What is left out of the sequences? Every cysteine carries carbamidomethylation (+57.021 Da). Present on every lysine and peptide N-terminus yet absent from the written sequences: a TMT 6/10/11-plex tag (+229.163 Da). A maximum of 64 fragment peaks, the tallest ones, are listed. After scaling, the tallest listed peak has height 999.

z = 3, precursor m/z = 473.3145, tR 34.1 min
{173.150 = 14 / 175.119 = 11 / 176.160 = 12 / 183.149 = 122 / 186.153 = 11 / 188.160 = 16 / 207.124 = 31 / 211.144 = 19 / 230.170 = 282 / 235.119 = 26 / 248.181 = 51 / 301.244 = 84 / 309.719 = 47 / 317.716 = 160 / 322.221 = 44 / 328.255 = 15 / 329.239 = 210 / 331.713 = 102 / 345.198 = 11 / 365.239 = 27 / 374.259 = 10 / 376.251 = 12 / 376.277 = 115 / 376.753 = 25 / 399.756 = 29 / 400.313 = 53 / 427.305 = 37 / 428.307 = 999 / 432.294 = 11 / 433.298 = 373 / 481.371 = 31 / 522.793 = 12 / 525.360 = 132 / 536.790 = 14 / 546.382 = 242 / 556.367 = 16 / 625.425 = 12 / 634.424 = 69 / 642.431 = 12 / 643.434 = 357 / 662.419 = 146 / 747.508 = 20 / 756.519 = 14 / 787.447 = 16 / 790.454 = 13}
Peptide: VVPHLPLGK - 99%
Theoretical neutral mass: 1416.9223 Da; Precursor error: -0.4 ppm; Bond coverage: 8 of 8; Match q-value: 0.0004; Protein match: Zinc finger ZZ-type and EF-hand domain containing 1 (Zzef1, D3ZG78); Position in protein: 2822-2830; Species: Rattus norvegicus
Fragment matches: {"183.15": "int. LP-CO", "207.12": "int. PH-CO", "211.14": "int. LP", "230.17": "whole tag", "235.12": "int. PH", "301.24": "a1", "322.22": "y4^2", "329.24": "b1", "331.71": "b4^2", "376.28": "y1", "400.31": "a2", "428.31": "b2", "433.30": "y2", "525.36": "b3", "546.38": "y3", "625.43": "y4-H2O", "634.42": "a4", "643.43": "y4", "662.42": "b4", "756.52": "y5"}

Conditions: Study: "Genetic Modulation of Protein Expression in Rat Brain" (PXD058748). Species sampled: Rattus norvegicus. Conditions of this sample: material: whole brain. For digestion, trypsin was used. The peptide ions were fragmented by HCD; the mass spectrometer was Orbitrap Fusion.